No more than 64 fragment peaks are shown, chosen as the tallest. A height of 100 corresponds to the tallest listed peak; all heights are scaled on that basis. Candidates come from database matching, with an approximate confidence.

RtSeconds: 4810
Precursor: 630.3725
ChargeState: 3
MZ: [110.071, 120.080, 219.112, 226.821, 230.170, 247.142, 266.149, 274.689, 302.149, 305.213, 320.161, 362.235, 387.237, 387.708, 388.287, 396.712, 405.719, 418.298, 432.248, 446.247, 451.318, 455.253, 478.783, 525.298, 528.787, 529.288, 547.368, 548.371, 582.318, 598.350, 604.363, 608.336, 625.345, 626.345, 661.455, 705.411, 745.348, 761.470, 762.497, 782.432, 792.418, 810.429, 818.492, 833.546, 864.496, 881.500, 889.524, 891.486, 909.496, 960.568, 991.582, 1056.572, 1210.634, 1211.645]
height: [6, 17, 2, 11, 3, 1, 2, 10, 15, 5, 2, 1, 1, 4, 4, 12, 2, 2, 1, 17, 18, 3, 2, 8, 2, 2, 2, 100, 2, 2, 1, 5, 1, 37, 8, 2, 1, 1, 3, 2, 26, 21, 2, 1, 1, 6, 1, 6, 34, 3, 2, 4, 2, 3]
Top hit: [TMTpro]-GYTPSVFATLPK[TMTpro] (secure)
PTMs: a TMTpro tag on the N-terminus and a TMTpro tag on K12; Precursor mass error: +0.1 ppm; Explained intensity: 78%; Protein match: Flagellum-specific ATP synthase (fliI, Q6MHY3); Residues the ladder does not order: P4-S5
Marked peaks: 120.08 [F immonium] | 219.11 [internal FA] | 247.14 [internal VF] | 274.69 [y2++] | 302.15 [internal FAT-H2O] | 305.21 [intact tag] | 320.16 [internal FAT] | 362.24 [b1+] | 451.32 [y1+] | 525.30 [b2+] | 548.37 [y2+] | 598.35 [a3+] | 608.34 [b3-H2O+] | 626.35 [b3+] | 661.46 [y3+] | 762.50 [y4+] | 782.43 [a5+] | 792.42 [b5-H2O+] | 810.43 [b5+] | 833.55 [y5+] | 881.50 [a6+] | 891.49 [b6-H2O+] | 909.50 [b6+] | 1056.57 [b7+] | 1210.63 [b9-H2O+] | 1211.65 [b9-H2O+ M+1]

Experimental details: The material is from Bdellovibrio bacteriovorus HD100. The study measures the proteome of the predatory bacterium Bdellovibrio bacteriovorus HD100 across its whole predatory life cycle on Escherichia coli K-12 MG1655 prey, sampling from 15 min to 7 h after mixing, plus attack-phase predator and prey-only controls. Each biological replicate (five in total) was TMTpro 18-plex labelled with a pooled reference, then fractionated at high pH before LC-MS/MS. Sample details: strain: HD100 and K-12 MG1655; material: cell pellet; genotype: wild type; medium: Ca/HEPES buffer. Digestion was done with trypsin. The experiment used Orbitrap Fusion Lumos as its mass spectrometer.